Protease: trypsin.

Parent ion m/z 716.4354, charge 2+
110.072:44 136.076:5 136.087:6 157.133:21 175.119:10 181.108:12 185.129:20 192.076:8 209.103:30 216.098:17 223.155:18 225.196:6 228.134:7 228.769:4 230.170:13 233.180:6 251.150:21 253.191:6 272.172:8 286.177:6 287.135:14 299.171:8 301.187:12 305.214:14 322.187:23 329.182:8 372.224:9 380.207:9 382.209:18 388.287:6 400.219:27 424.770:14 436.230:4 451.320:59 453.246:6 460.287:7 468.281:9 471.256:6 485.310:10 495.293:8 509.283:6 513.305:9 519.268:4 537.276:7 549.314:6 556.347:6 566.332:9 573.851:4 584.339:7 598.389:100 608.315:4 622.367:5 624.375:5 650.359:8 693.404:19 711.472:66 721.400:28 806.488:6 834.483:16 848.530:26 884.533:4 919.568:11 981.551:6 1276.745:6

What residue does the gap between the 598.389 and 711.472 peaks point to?
The gap equals 113.083 and corresponds to leucine or isoleucine (L/I), which has a residue mass of 113.084.

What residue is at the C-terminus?
Lysine, i.e. K.

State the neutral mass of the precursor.
Neutral mass: 1430.856 Da; formula: (m/z − 1.00728) × 2.

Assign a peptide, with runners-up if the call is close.
ALTGGIAHLFK[TMTpro]
Confidence: secure
Also possible: none found

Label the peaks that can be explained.
- y2, 598.389
- y3, 711.472
- y1, 451.320
- H immonium, 110.072
- internal AH, 209.103
- b8, 721.400
- b5, 400.219
- y4, 848.530
- internal IAH, 322.187
- a2, 157.133
- internal HL, 251.150
- b2, 185.129
- a8, 693.404
- internal HL-CO, 223.155
- b5-H2O, 382.209
- internal TGG, 216.098
- b9, 834.483
- intact tag, 305.214
- internal AH-CO, 181.108
- y5, 919.568
- a6, 485.310
- a5, 372.224
- b7-H2O, 566.332
- b6, 513.305
- internal GGIA, 299.171
- internal LTGG, 329.182
- b6-H2O, 495.293
- y5²⁺, 460.287
- b7, 584.339
- internal GGI, 228.134
- a7, 556.347
- b3, 286.177
- a9, 806.488
- b10, 981.551
- y9²⁺, 624.375
- y8²⁺, 573.851

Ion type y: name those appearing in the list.
y1, y2, y3, y4, y5, y8 and y9.

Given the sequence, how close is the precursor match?
Using the theoretical m/z of 716.4358, one obtains an error of -0.5 ppm.

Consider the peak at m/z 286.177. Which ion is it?
At m/z 286.177: b3, corresponding to the first 3 residues (ALT), charge 1+.

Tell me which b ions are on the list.
b2, b3, b5, b6, b7, b8, b9 and b10.